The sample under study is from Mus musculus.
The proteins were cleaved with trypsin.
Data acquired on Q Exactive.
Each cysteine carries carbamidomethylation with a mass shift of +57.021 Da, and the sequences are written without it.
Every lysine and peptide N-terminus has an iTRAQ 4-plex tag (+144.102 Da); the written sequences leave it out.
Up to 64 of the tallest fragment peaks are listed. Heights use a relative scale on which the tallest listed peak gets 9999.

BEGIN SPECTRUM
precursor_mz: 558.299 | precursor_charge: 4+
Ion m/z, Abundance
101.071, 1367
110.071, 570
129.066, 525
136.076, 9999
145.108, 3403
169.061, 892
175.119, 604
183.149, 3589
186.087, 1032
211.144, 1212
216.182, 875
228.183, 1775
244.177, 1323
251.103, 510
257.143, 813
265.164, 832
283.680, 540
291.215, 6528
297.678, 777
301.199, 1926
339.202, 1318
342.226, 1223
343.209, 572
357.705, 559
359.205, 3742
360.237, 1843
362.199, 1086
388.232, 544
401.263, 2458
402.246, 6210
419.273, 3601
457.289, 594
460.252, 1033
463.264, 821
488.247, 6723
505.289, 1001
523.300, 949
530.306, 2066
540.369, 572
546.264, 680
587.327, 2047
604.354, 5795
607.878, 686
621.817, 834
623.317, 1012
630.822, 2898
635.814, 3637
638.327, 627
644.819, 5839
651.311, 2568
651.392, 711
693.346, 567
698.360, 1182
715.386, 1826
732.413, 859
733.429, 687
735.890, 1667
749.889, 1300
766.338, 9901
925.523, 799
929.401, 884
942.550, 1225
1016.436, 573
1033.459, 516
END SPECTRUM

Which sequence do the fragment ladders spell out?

The precursor's neutral mass is 2229.167 Da, given m/z 558.299 and charge 4+.

y ladder from the C-terminus, baseline water + proton = 19.018:
y1 291.215: +272.197 = K(+144.10)
y2 419.273: +128.058 = Q
y4 604.354: +185.081 = possibly A + N, or G + Q
y5 732.413: +128.059 = Q
y7 942.550: +210.137 = possibly L/I + P
From the final y ion to the full peptide (MH+): 1287.62 = a stretch that the mass alone does not identify

b ions read from the N-terminal end; the starting point is a proton (1.007):
b1 244.177: +243.170 = V with the terminal +144.10
b2 359.205: +115.028 = D
b3 488.247: +129.042 = E
b4 651.311: +163.064 = Y
b5 766.338: +115.027 = D
b6 929.401: +163.063 = Y
b7 1016.436: +87.035 = S

Across the two ladders, b 1016.436 to the complement of y 942.550: 272.20 = K(+144.10)

Combined: VDEYDYSK{210.137}Q{185.081}QK. These steps give only the mass of each gap.

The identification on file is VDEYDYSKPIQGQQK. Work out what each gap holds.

The gap of 210.137 is PI, calculated 210.137.
The gap of 185.081 is GQ, calculated 185.080.
The whole peptide comes to 2229.164 Da, against 2229.167 measured.

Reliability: almost certain
Peak assignments:
291.215 y1
419.273 y2
604.354 y4
732.413 y5
942.550 y7
607.878 y8++
651.392 y9++
244.177 b1
359.205 b2
488.247 b3
651.311 b4
766.338 b5
929.401 b6
1016.436 b7
644.819 b8++
693.346 b9++
749.889 b10++
401.263 y2-H2O
402.246 y2-NH3
530.306 y3-NH3
587.327 y4-NH3
715.386 y5-NH3
925.523 y7-NH3
463.264 y7-NH3++
635.814 b8-H2O++
216.182 a1
460.252 a3
623.317 a4
183.149 internal PI-CO
186.087 internal QG
211.144 internal PI
251.103 internal YS
339.202 internal PIQ
342.226 internal SK-H2O
360.237 internal SK
457.289 internal SKP
505.289 internal YSK-H2O
523.300 internal YSK
638.327 internal DYSK
101.071 imm. Q
136.076 imm. Y
145.108 tag ion